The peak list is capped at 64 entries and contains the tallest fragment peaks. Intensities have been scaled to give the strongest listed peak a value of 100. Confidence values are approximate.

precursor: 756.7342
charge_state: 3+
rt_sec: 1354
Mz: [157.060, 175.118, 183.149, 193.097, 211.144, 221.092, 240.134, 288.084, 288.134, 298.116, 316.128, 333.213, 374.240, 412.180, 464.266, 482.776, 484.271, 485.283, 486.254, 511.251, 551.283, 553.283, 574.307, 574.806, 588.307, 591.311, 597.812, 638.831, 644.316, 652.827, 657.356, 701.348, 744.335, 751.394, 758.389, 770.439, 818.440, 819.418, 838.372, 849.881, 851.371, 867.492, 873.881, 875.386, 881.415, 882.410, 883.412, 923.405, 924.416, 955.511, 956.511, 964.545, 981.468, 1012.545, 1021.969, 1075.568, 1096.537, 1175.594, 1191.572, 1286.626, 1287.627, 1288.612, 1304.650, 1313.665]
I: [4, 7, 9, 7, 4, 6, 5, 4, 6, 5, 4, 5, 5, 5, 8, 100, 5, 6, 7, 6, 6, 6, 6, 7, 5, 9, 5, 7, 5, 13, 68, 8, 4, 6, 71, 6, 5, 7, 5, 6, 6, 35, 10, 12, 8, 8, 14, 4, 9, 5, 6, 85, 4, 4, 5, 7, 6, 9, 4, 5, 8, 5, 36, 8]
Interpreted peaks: y9^2 482.776; y9 964.545; y6 657.356; b11 1304.650; y8 867.492; b11^2 652.827; b10 1175.594; internal PPIPAD 591.311; internal PI-CO 183.149; y12 1313.665; b11-NH3 1287.627; b12^2 701.348; internal GY-CO 193.097; y10-H2O 1075.568; y15-NH3^2 819.418; b4 486.254; internal PADQV 511.251; y7 770.439; internal GY 221.092; b11-NH3^2 644.316; b11-H2O 1286.626; y3 374.240; b10^2 588.307; b2-H2O 240.134; internal PADQ 412.180; b8 955.511; b9 1012.545; internal PI 211.144
Match: KELDKNNIGYQ[Deamidated]PPIPADQVK
Conf.: 0.90
Not ruled out: none found
Mods: deamidation on Q11
Theoretical neutral mass: 2267.1798 Da
Precursor mass error: +0.4 ppm
Explained intensity: 62%
Backbone bonds with an ion: 9 of 19
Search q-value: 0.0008
Order not shown by the fragments: K1-D4, K5-I8, P15-D17, Q18-K20

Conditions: The sample originates from Nicotiana benthamiana. The study asks how TOR kinase regulates the chloroplast ppGpp synthase RSH3. Proteomic runs in Nicotiana benthamiana leaves test proximity labelling of proteins by TurboID-LST8 against a TurboID-YFP control (with or without co-expressed RSH3-GFP, 30 min or 2 h biotin). They also map phosphosites on immunoprecipitated RSH3 N-terminal region-GFP after TOR inhibition with AZD-8055 or a mock control. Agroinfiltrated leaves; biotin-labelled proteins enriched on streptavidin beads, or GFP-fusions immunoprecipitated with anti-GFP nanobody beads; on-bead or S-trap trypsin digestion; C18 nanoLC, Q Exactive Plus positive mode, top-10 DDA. Recorded for this sample: material: leaf; treatment: AZD-8055 (TOR inhibitor); dose: 10 µM. Protease for the digest: trypsin. Precursor fragmentation: HCD.